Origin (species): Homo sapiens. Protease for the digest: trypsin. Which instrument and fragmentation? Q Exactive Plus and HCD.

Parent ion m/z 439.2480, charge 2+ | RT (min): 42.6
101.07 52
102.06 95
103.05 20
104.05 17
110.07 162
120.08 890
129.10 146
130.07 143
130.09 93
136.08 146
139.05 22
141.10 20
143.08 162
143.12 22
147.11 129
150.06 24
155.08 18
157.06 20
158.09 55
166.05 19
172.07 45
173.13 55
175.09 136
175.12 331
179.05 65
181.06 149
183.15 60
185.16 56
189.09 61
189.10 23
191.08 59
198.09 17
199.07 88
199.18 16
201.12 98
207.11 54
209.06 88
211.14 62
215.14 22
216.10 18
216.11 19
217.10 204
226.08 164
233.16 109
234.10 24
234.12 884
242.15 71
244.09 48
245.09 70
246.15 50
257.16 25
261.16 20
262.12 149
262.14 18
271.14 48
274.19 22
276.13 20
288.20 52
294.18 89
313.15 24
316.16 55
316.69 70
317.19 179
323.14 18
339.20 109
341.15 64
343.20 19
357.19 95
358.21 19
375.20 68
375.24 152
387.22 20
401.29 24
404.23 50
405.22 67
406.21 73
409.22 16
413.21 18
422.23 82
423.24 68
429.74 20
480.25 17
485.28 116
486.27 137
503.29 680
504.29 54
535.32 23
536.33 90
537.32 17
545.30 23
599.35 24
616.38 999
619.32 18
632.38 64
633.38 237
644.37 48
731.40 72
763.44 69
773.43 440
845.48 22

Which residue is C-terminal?
R = arginine.

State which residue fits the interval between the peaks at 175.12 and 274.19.
The spacing of 99.07 matches valine (V), whose residue mass is 99.07.

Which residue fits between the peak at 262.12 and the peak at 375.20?
The separation is 113.08, consistent with leucine or isoleucine (L/I) at residue mass 113.08.

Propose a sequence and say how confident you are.
NFLQTVR
Match probability: 99%

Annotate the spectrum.
101.07 -> imm Q, 120.08 -> imm F, 158.09 -> y1-17, 173.13 -> internal TV-28, 175.12 -> y1, 201.12 -> internal TV, 233.16 -> internal FL-28, 234.12 -> a2, 242.15 -> internal LQ, 245.09 -> b2-17, 257.16 -> y2-17, 261.16 -> internal FL, 262.12 -> b2, 274.19 -> y2, 343.20 -> internal LQT, 357.19 -> b3-18, 358.21 -> y3-17, 375.20 -> b3, 375.24 -> y3, 485.28 -> y4-18, 486.27 -> y4-17, 503.29 -> y4, 599.35 -> y5-17, 616.38 -> y5, 763.44 -> y6

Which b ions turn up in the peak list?
b2 and b3.